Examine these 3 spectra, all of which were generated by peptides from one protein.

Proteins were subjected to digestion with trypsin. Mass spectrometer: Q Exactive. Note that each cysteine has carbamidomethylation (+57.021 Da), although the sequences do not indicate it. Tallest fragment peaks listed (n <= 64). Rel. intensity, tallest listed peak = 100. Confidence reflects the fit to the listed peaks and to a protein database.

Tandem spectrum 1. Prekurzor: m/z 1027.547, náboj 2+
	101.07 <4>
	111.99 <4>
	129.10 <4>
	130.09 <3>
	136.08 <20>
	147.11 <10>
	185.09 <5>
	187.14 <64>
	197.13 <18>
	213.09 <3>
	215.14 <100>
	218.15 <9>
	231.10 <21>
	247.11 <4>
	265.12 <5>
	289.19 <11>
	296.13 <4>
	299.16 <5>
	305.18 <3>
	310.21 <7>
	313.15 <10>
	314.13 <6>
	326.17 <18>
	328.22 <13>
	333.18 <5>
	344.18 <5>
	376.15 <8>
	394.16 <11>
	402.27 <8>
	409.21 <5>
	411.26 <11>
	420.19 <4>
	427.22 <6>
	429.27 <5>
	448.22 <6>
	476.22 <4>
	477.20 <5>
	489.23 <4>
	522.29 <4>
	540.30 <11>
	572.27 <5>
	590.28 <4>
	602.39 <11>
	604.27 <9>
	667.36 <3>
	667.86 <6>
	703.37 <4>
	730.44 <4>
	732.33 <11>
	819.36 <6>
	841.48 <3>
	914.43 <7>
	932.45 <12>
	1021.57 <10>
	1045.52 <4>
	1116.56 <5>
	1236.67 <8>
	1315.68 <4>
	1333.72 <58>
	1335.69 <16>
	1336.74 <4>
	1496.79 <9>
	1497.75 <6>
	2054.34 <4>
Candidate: TLLTEYPSGAYQQSLLAAK [99%]
Labelled peaks:
ion	m/z
y1	147.11
y2	218.15
y3	289.19
y4	402.27
y6	602.39
y9	1021.57
y13	1333.72
y13^2	667.36
b2	215.14
b3	328.22
b4	429.27
y1-H2O	129.10
y1-NH3	130.09
y8-NH3	841.48
b2-H2O	197.13
b3-H2O	310.21
b4-H2O	411.26
b5-H2O	540.30
b6-H2O	703.37
a2	187.14
int. PS	185.09
int. TE-H2O	213.09
int. TE	231.10
int. PSGA	313.15
int. LTE-H2O	326.17
int. LTE	344.18
int. TEY-H2O	376.15
int. TEY	394.16
int. YQQ	420.19
int. PSGAY	476.22
int. EYPS	477.20
int. PSGAYQ	604.27
immonium Q	101.07
immonium Y	136.08

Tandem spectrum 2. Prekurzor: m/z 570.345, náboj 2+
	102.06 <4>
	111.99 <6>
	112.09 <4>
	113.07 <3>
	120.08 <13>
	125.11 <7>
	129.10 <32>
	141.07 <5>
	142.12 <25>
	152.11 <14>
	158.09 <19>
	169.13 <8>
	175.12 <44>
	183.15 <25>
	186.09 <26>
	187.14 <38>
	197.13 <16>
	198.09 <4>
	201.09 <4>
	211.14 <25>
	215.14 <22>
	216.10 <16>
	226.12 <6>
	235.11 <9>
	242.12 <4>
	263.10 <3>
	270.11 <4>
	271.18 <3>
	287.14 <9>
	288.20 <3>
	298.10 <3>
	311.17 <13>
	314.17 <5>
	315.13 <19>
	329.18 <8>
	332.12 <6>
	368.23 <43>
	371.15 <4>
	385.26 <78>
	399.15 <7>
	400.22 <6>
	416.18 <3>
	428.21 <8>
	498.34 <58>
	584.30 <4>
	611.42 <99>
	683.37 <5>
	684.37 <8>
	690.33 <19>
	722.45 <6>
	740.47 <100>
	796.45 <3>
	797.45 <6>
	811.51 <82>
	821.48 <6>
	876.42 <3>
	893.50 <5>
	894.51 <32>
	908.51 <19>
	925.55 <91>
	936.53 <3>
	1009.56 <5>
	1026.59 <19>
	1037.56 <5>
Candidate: LTNAEIIPIR [99%]
Labelled peaks:
ion	m/z
y1	175.12
y2	288.20
y3	385.26
y4	498.34
y5	611.42
y6	740.47
y7	811.51
y8	925.55
y9	1026.59
b2	215.14
b3	329.18
b4	400.22
y1-NH3	158.09
y2-NH3	271.18
y3-NH3	368.23
y6-H2O	722.45
y8-NH3	908.51
b2-H2O	197.13
b3-H2O	311.17
a2	187.14
int. IP-CO	183.15
int. NA	186.09
int. TN-H2O	198.09
int. AE	201.09
int. IP	211.14
int. TN	216.10
int. TNA	287.14
int. AEI	314.17
int. NAE	315.13
int. TNAE	416.18
int. NAEI	428.21
immonium E	102.06
immonium R-NH3	112.09

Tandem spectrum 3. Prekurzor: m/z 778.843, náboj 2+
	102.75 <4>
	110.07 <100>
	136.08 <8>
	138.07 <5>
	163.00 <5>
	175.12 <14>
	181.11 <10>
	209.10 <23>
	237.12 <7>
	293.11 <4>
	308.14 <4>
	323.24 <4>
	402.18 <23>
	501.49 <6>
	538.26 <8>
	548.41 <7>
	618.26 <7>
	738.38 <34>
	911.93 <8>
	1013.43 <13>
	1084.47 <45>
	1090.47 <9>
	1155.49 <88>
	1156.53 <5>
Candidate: TYHAACDSIAYER [99%]
Labelled peaks:
ion	m/z
y1	175.12
y4	538.26
y6	738.38
y8	1013.43
y9	1084.47
y10	1155.49
b3	402.18
b10	1090.47
b11-H2O^2	618.26
a2	237.12
int. HA-CO	181.11
int. HA	209.10
immonium H	110.07
immonium Y	136.08

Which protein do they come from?
Aminotransferase (TPE_1960, S6A8U4, Treponema pedis).

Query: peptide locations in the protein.
TLLTEYPSGAYQQSLLAAK (316-334), LTNAEIIPIR (378-387), TYHAACDSIAYER (531-543).

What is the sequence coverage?
Covered residues: 42/633 (7%).